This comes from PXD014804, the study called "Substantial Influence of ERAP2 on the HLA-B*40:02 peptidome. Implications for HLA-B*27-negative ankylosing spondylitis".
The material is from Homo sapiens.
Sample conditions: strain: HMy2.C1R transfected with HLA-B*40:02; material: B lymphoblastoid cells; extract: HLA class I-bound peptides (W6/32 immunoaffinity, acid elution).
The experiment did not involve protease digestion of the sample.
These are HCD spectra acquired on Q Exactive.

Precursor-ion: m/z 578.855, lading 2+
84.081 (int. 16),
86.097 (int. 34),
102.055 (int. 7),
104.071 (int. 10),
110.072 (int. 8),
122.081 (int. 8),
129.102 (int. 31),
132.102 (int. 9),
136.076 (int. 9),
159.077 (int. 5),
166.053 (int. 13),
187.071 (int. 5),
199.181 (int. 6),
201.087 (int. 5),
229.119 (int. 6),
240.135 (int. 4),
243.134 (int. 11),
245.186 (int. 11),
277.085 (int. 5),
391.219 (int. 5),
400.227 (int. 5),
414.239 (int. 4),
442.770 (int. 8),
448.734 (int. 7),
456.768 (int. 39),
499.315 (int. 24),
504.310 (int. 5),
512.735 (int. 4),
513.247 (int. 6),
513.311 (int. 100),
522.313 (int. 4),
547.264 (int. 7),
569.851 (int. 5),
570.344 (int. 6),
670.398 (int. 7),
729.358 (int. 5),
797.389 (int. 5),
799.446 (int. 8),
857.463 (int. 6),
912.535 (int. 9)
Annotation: y1 at 132.10, y2 at 245.19, b3 at 414.24, b5 at 670.40, b6 at 799.45, b6^2+ at 400.23, b7 at 912.54, b7^2+ at 456.77, b8^2+ at 513.31, b6-H2O^2+ at 391.22, b8-H2O^2+ at 504.31, p-H2O^2+ at 569.85, p-NH3^2+ at 570.34, EL internal at 243.13, imm K-NH3 at 84.08, imm L/I at 86.10, imm E at 102.06
Sequence: REKQKELIL (0.98)
Monoisotopic mass: 1155.6976 Da
Matched intensity: 59%
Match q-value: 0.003
Measured neutral mass: 1155.695 Da
Stretches of unproven order: R1-K3, Q4-K5